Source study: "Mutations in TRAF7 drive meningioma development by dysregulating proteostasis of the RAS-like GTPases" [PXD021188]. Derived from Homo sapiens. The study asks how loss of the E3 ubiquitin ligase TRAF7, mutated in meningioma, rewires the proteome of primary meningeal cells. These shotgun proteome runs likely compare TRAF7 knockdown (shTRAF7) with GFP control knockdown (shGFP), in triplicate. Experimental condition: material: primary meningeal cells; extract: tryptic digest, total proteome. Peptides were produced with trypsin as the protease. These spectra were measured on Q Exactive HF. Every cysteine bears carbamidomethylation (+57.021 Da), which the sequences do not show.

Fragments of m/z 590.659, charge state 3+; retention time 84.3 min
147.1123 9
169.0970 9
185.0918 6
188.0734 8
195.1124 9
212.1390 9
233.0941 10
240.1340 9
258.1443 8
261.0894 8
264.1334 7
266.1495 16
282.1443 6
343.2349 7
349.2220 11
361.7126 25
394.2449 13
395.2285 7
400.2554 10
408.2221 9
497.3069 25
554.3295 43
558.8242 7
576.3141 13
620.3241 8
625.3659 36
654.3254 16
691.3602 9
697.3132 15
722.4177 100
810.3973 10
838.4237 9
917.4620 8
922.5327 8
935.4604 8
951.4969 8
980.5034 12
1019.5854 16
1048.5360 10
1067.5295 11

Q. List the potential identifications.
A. MEKPPAPPSLPAGPPGVK [near certain]

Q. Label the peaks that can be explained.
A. 147.1123 y1, 169.0970 int PA, 185.0918 int PS, 195.1124 int PP, 233.0941 a2, 240.1340 int EK-H2O, 258.1443 int EK, 261.0894 b2, 264.1334 int PPS-H2O, 266.1495 int PPA, 282.1443 int PPS, 361.7126 y8++, 394.2449 int KPPA, 395.2285 int PPSL, 400.2554 y4, 497.3069 y5, 554.3295 y6, 558.8242 y12++, 625.3659 y7, 654.3254 b6, 722.4177 y8, 922.5327 y10, 935.4604 b9, 1019.5854 y11

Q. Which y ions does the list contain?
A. y1, y4, y5, y6, y7, y8, y10, y11 and y12.

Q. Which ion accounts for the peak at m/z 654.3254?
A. m/z 654.3254: b6, the first 6 residues (MEKPPA), charge 1+.

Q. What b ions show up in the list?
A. b2, b6 and b9.